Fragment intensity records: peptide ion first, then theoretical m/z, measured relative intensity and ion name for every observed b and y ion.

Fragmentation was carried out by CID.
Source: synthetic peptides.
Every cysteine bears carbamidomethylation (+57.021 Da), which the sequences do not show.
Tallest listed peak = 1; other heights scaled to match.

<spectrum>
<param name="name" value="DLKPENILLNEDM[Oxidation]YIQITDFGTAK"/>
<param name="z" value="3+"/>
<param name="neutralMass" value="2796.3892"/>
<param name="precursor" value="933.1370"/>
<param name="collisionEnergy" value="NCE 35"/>
<masses>319.20 357.21 376.22 426.73 454.27 462.26 490.76 518.81 523.29 547.30 575.83 583.31 628.83 638.31 640.35 697.35 702.35 739.36 759.86 771.38 810.44 824.38 852.45 881.40 909.45 923.52 973.48 980.50 994.49 1030.02 1036.60 1051.03 1080.55 1093.59 1108.05 1138.06 1150.65 1172.57 1211.60 1221.10 1240.11 1256.65 1279.69 1285.15 1290.63 1326.15 1394.72 1403.69 1518.71 1541.75 1647.76 1704.81 1761.80 1817.90</masses>
<heights>0.01 0.03 0.06 0.02 0.04 0.02 0.03 0.02 0.12 0.03 0.01 0.05 0.04 0.26 0.08 0.07 0.05 0.78 0.04 0.03 0.18 0.10 0.73 0.32 0.42 0.26 0.17 1.00 0.14 0.33 0.26 0.05 0.18 0.38 0.05 0.21 0.07 0.02 0.07 0.12 0.09 0.13 0.11 0.11 0.06 0.01 0.04 0.03 0.04 0.03 0.01 0.04 0.02 0.04</heights>
<ann>"y3" "b3" "y4" "y8++" "b4" "b8++" "y9++" "b9++" "y5" "y10++" "b10++" "b5" "y11++" "y6" "b11++" "b6" "y12++" "y7" "y13++" "b13++" "b7" "y14++" "y8" "y15++" "b15++" "b8" "b16++" "y9" "y17++" "b17++" "b9" "y18++" "b18++" "y10" "y19++" "b19++" "b10" "y20++" "b20++" "y21++" "b21++" "y11" "b11" "y22++" "b22++" "b23++" "b12" "y12" "y13" "b13" "y14" "b14" "y15" "b15"</ann>
</spectrum>

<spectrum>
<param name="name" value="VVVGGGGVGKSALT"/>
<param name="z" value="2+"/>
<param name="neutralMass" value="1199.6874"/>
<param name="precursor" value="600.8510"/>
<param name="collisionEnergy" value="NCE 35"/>
<masses>199.14 233.15 298.21 355.23 391.22 412.26 449.26 469.28 484.78 501.78 519.31 526.30 541.32 551.32 576.34 625.37 675.40 682.39 732.43 789.45 810.48 846.47 897.52 903.49 968.55 1002.56 1081.64</masses>
<heights>0.03 0.06 0.03 0.02 0.01 0.02 0.01 0.02 0.19 0.20 0.04 0.06 1.00 0.02 0.11 0.14 0.02 0.03 0.03 0.03 0.04 0.05 0.03 0.12 0.34 0.08 0.07</heights>
<ann>"b2" "y2" "b3" "b4" "y4" "b5" "b11++" "b6" "b12++" "y12++" "y5" "b7" "b13++" "y13++" "y6" "b8" "y7" "b9" "y8" "y9" "b10" "y10" "b11" "y11" "b12" "y12" "b13"</ann>
</spectrum>

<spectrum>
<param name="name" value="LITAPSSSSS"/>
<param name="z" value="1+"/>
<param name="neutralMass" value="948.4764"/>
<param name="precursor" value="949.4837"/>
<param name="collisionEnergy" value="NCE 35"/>
<masses>551.23 583.34 622.27 670.38 723.32 757.41 844.44</masses>
<heights>1.00 0.03 0.26 0.06 0.25 0.18 0.22</heights>
<ann>"y6" "b6" "y7" "b7" "y8" "b8" "b9"</ann>
</spectrum>

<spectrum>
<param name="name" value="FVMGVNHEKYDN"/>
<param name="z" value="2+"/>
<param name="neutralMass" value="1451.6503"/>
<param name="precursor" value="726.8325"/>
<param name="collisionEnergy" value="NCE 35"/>
<masses>247.14 248.09 378.18 393.19 403.18 411.15 435.21 460.20 509.73 521.76 534.27 538.24 539.25 603.29 648.32 653.30 660.81 668.29 785.38 805.35 914.42 919.39 1018.46 1042.51 1075.48 1205.58 1206.52 1320.60</masses>
<heights>0.08 0.02 0.02 0.02 0.02 0.06 0.04 0.01 0.02 0.05 0.06 0.14 0.11 0.58 0.04 0.07 1.00 0.12 0.06 0.11 0.13 0.21 0.03 0.25 0.19 0.03 0.15 0.01</heights>
<ann>"b2" "y2" "b3" "b7++" "y6++" "y3" "b4" "y7++" "y8++" "b9++" "b5" "y9++" "y4" "b10++" "b6" "y11++" "b11++" "y5" "b7" "y6" "b8" "y7" "y8" "b9" "y9" "b10" "y10" "b11"</ann>
</spectrum>

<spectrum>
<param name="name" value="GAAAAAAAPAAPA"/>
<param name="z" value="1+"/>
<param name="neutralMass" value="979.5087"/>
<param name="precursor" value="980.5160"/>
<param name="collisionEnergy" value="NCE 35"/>
<masses>413.21 426.23 484.25 497.27 555.29 652.34 723.38 794.42 891.47</masses>
<heights>0.01 0.06 0.05 0.03 0.19 0.06 0.19 1.00 0.01</heights>
<ann>"b6" "y5" "b7" "y6" "b8" "b9" "b10" "b11" "b12"</ann>
</spectrum>

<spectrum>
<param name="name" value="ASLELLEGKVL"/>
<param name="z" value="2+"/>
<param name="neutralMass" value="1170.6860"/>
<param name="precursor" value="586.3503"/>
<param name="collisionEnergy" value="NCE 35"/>
<masses>231.17 359.27 401.20 416.29 471.27 507.32 514.29 520.80 545.33 550.83 627.37 658.41 756.41 771.50 813.44 900.54 941.53 1013.62 1040.60</masses>
<heights>0.13 0.02 0.04 0.10 0.26 0.12 0.09 1.00 0.11 0.02 0.20 0.09 0.15 0.06 0.05 0.02 0.64 0.01 0.78</heights>
<ann>"y2" "y3" "b4" "y4" "b9++" "y9++" "b5" "b10++" "y5" "y10++" "b6" "y6" "b7" "y7" "b8" "y8" "b9" "y9" "b10"</ann>
</spectrum>

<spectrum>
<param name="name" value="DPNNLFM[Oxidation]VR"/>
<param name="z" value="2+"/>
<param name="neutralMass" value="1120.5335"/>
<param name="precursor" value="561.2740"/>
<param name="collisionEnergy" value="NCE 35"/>
<masses>175.12 213.09 274.19 327.13 421.22 441.17 455.23 503.76 554.26 568.29 681.38 701.33 795.42 848.36 909.46 947.43</masses>
<heights>0.08 0.05 0.16 0.04 0.36 0.22 0.18 0.80 0.68 1.00 0.48 0.18 0.34 0.09 0.18 0.14</heights>
<ann>"y1" "b2" "y2" "b3" "y3" "b4" "y7++" "y8++" "b5" "y4" "y5" "b6" "y6" "b7" "y7" "b8"</ann>
</spectrum>

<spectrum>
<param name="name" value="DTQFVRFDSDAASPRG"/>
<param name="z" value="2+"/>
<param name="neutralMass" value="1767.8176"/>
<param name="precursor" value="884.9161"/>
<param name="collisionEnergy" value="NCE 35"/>
<masses>329.19 416.23 487.26 492.21 558.30 673.33 712.85 720.82 747.38 760.36 769.35 776.88 827.40 847.40 875.39 894.45 1009.47 1022.45 1096.51 1211.53 1282.57 1353.61 1440.64</masses>
<heights>0.03 0.03 0.02 0.02 0.87 0.02 0.01 0.01 0.04 0.47 0.02 0.04 1.00 0.07 0.13 0.08 0.47 0.10 0.13 0.73 0.03 0.04 0.07</heights>
<ann>"y3" "y4" "y5" "b4" "y6" "y7" "y13++" "b13++" "b6" "y8" "b14++" "y14++" "y15++" "b15++" "y9" "b7" "b8" "y10" "b9" "b10" "b11" "b12" "b13"</ann>
</spectrum>

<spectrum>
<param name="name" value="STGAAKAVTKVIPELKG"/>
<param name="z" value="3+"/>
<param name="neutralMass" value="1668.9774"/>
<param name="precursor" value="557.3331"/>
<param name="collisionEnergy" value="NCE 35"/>
<masses>189.09 204.13 246.11 272.16 317.22 328.70 388.18 442.28 446.26 458.27 492.81 507.80 516.28 542.34 543.31 564.34 577.86 587.31 612.87 641.91 656.40 677.39 686.38 712.95 733.93 741.46 755.47 787.43 791.98 883.56 915.53 984.61 1014.59 1127.68</masses>
<heights>0.06 0.05 0.02 0.04 0.40 0.02 0.03 0.08 0.01 0.04 0.05 0.20 0.04 0.07 0.61 0.07 0.02 0.20 0.04 0.08 0.20 1.00 0.12 0.09 0.49 0.76 0.20 0.08 0.01 0.03 0.06 0.02 0.01 0.04</heights>
<ann>"b2" "y2" "b3" "y5++" "y3" "y6++" "b5" "y8++" "y4" "b10++" "y9++" "b11++" "b6" "y10++" "y5" "b12++" "y11++" "b7" "b13++" "y12++" "y6" "b14++" "b8" "y14++" "b15++" "y15++" "y7" "b9" "y16++" "y8" "b10" "y9" "b11" "b12"</ann>
</spectrum>

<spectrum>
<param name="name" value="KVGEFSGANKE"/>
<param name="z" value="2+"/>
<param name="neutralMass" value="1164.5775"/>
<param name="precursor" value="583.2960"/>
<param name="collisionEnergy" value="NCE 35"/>
<masses>228.17 259.63 276.16 285.19 376.68 390.20 414.23 441.20 445.72 461.24 469.71 509.77 518.26 519.25 561.30 605.29 648.34 705.36 752.36 776.39 881.40 890.44 938.42 1018.53 1037.49</masses>
<heights>0.08 0.02 0.21 0.04 0.04 0.10 0.29 0.15 0.19 0.08 0.15 0.65 0.52 0.50 0.58 0.25 0.23 0.15 0.50 0.62 0.08 0.79 1.00 0.33 0.67</heights>
<ann>"b2" "y5++" "y2" "b3" "y7++" "y3" "b4" "y8++" "b9++" "y4" "y9++" "b10++" "y5" "y10++" "b5" "y6" "b6" "b7" "y7" "b8" "y8" "b9" "y9" "b10" "y10"</ann>
</spectrum>

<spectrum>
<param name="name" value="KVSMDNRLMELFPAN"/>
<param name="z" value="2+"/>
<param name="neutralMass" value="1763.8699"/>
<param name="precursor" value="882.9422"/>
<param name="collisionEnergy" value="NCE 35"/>
<masses>301.15 448.22 538.27 545.79 561.30 602.81 659.34 660.32 675.31 690.35 725.84 732.87 769.36 781.40 816.92 818.89 821.39 831.41 944.50 1075.54 1090.57 1204.61 1317.67 1319.64 1464.73 1537.71 1636.78</masses>
<heights>0.26 0.16 0.03 0.03 0.13 0.03 0.15 0.02 0.03 0.03 0.02 0.98 0.11 0.17 0.43 0.03 0.05 0.08 0.06 0.14 0.05 0.32 0.39 0.04 1.00 0.06 0.02</heights>
<ann>"y3" "y4" "b9++" "y9++" "y5" "y10++" "b11++" "y11++" "b6" "y6" "y12++" "b12++" "y13++" "b13++" "b14++" "y14++" "y7" "b7" "b8" "b9" "y9" "y10" "b11" "y11" "b12" "y13" "y14"</ann>
</spectrum>

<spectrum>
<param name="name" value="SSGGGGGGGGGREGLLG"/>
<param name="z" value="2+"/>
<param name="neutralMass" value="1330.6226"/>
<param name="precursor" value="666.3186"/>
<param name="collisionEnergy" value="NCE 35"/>
<masses>189.12 403.16 460.18 487.21 488.27 493.75 515.72 517.20 522.27 550.78 572.26 574.22 579.29 622.80 628.80 631.24 644.37 701.39 758.42 815.44 844.37 872.46 929.48 973.41 986.50 1030.43 1043.52 1100.54 1143.51 1157.57</masses>
<heights>0.01 0.01 0.01 0.01 0.04 0.02 0.05 0.02 0.04 0.06 0.55 0.02 0.31 0.04 1.00 0.03 0.04 0.09 0.16 0.17 0.13 0.19 0.19 0.09 0.14 0.06 0.08 0.02 0.25 0.02</heights>
<ann>"y2" "b6" "b7" "b13++" "y5" "y12++" "b14++" "b8" "y13++" "y14++" "b15++" "b9" "y15++" "y16++" "b16++" "b10" "y6" "y7" "y8" "y9" "b12" "y10" "y11" "b13" "y12" "b14" "y13" "y14" "b15" "y15"</ann>
</spectrum>